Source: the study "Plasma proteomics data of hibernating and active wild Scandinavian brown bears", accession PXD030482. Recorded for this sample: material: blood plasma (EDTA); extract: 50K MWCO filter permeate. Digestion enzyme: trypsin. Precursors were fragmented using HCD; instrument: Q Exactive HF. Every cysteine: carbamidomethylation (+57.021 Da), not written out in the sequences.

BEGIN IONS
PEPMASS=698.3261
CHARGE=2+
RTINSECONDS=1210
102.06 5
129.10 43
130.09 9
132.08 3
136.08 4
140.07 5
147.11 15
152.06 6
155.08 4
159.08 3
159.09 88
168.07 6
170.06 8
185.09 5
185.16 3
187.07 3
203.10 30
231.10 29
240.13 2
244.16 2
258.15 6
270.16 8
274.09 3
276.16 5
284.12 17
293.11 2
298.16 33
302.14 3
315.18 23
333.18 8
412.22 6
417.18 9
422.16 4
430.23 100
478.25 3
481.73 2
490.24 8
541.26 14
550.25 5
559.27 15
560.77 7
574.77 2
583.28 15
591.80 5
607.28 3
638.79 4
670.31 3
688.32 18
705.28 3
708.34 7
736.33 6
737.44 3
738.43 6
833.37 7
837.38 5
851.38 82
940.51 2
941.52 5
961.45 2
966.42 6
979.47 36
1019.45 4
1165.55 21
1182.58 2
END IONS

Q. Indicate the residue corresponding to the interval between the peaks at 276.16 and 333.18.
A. The spacing comes out at 57.02. That corresponds to glycine (G), residue mass 57.02.

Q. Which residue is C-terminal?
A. Lysine, K.

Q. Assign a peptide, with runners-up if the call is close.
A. TEWKYEEPGEK (99%)

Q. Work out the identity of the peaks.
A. y4 (430.23) | imm. W (159.09) | y7 (851.38) | y1-H2O (129.10) | y8 (979.47) | a2 (203.10) | b2 (231.10) | int(WK) (315.18) | y9 (1165.55) | y6 (688.32) | int(EPG) (284.12) | y5 (559.27) | y1 (147.11) | y9^2 (583.28) | y5-H2O (541.26) | y1-NH3 (130.09) | b3 (417.18) | y3 (333.18) | y8^2 (490.24) | y7-H2O (833.37) | b5 (708.34) | y2-H2O (258.15) | b7 (966.42) | y4-H2O (412.22) | int(KYEE) (550.25) | y2 (276.16) | imm. E (102.06) | b6 (837.38) | y10-H2O^2 (638.79) | imm. Y (136.08) | int(PG) (155.08) | int(YEE) (422.16) | int(WKY) (478.25) | y6-H2O (670.31) | int(EWKY) (607.28) | int(GE) (187.07) | int(YE) (293.11) | y9-NH3^2 (574.77) | y8-NH3^2 (481.73)

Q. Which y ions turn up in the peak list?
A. y1, y2, y3, y4, y5, y6, y7, y8 and y9.

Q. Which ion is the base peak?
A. m/z 430.23 corresponds to y4, i.e. the last 4 residues (PGEK), charge 1+.